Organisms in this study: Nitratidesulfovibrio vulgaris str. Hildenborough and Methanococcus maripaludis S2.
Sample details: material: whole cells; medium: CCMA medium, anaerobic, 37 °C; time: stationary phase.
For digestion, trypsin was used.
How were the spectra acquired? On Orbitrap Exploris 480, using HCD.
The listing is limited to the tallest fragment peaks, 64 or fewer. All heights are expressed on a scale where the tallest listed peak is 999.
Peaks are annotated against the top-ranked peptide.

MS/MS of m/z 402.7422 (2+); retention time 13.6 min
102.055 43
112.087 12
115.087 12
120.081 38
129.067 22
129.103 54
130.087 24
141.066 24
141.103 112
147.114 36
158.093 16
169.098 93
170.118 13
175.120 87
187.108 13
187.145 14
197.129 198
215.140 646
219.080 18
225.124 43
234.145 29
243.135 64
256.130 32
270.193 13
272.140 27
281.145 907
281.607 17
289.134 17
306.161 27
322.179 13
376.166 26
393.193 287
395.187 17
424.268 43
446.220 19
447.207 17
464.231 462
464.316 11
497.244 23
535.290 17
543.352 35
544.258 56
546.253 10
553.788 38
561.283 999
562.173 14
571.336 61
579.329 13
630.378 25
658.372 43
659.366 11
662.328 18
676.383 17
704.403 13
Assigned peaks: 571.34 b5, 129.10 y1-18, 424.27 b4, 658.37 b6, 120.08 imm F, 147.11 y1, 234.15 y2, 630.38 a6, 130.09 y1-17, 535.29 y5, 270.19 b2, 112.09 imm R-17
Putative peptide: RIPGFSK (90%)
Elemental formula: C37H61N11O9 | Precursor error: +5.6 ppm | Cleavages seen: 4 of 6 | Order not shown by the fragments: R1-I2, P3-G4